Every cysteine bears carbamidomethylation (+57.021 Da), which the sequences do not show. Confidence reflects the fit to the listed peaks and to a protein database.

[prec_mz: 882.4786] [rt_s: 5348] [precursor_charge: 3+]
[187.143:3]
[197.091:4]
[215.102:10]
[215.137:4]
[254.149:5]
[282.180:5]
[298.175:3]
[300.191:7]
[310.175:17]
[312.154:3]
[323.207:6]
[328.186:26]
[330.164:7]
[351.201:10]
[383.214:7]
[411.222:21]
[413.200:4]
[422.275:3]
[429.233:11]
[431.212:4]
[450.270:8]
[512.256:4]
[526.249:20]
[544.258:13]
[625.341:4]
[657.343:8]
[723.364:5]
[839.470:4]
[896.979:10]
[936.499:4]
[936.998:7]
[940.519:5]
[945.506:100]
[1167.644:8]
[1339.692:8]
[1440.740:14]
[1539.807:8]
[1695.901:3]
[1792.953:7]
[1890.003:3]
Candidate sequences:
- (ac)-ATITDLVPPGVVTGDNLTTLLEHAR - secure
Calculated monoisotopic mass: 2644.4072 Da
Precursor mass error: +2.6 ppm
Intensity explained: 94%
Backbone bonds with an ion: 17 of 24
Protein: Fructose-bisphosphate aldolase (PTTT1_LOCUS17934, A0A8J9S555)
Measured neutral mass: 2644.414 Da
Ion assignments:
383.214,y3+
512.256,y4+
625.341,y5+
839.470,y7+
940.519,y8+
1167.644,y10+
1339.692,y12+
1440.740,y13+
1539.807,y14+
1695.901,y16+
1792.953,y17+
896.979,y17++
1890.003,y18+
945.506,y18++
215.102,b2+
328.186,b3+
429.233,b4+
544.258,b5+
657.343,b6+
936.499,y18-H2O++
936.998,y18-NH3++
197.091,b2-H2O+
310.175,b3-H2O+
411.222,b4-H2O+
526.249,b5-H2O+
300.191,a3+
187.143,internal-TI-CO
215.137,internal-TI
254.149,internal-PGV
312.154,internal-ITD-H2O
330.164,internal-ITD
351.201,internal-VPPG
431.212,internal-TITD
450.270,internal-PPGVV

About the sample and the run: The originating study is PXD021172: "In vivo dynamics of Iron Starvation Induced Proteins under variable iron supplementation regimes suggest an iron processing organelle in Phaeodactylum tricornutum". Species: Phaeodactylum tricornutum. The sample: material: cells. Digestion was done with trypsin. Acquired on Q Exactive Plus.